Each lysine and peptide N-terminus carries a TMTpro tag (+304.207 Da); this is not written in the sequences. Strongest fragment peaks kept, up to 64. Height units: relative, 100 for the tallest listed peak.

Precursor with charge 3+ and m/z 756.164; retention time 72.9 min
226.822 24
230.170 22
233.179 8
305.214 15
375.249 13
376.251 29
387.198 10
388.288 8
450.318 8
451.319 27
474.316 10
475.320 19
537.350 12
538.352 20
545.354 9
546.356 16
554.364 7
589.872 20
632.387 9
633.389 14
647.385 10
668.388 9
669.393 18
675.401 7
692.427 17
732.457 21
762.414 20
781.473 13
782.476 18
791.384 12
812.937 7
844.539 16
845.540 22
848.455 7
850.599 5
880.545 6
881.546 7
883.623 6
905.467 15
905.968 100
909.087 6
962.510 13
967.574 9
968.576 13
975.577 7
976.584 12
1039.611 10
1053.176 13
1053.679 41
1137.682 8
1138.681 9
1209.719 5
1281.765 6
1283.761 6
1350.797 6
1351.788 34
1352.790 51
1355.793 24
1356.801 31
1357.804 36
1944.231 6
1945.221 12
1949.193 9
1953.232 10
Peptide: KLWAYIKK
Probability: 0.90
Other possibilities: none close
Explained intensity: 9% | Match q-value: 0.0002 | From protein: DM2 domain-containing protein (Bd1337, Q6MNC2) | Location: 91-98
Matched peaks:
mz,ion
451.319,y1 +K
883.623,y2 +K
850.599,b2 +KL
554.364,b4(2+) +WA
692.427,b6(2+) +YI
545.354,b4-H2O(2+)
305.214,tag ion

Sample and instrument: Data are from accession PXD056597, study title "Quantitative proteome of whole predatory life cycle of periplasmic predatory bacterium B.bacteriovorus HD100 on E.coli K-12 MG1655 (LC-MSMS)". This one is from Bdellovibrio bacteriovorus HD100. Proteolysis: trypsin. Instrument used: Orbitrap Fusion Lumos.